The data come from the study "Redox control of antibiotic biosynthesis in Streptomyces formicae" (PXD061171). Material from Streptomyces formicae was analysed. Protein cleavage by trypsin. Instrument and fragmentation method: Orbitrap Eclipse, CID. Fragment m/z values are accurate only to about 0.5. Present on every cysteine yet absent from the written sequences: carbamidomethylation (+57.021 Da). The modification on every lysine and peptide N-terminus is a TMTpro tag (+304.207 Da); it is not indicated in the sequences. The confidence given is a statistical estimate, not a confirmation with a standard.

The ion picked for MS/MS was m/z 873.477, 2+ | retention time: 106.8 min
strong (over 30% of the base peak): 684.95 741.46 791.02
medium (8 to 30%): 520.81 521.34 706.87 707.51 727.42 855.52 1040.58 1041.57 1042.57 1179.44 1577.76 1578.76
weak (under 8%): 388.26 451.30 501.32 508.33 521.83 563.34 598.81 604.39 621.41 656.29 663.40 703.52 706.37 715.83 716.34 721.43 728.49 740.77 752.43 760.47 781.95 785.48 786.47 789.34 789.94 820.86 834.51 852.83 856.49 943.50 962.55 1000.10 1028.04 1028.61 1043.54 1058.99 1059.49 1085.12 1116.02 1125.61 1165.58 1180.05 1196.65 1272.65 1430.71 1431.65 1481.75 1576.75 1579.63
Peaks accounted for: y6 (621.41), b3 (604.39), b4 (703.52), b5 (834.51), b6 (962.55), b8 (1196.65), b11 (1481.75)
Candidate: SLVVMQYADGIVF (0.90)
Calculated mass: 1744.9394 Da; Explained intensity: 5%; From protein: Proteasome subunit alpha (prcA, A0A291Q4N4); Position in protein: 29-41; Cleavage: one end was not made by the enzyme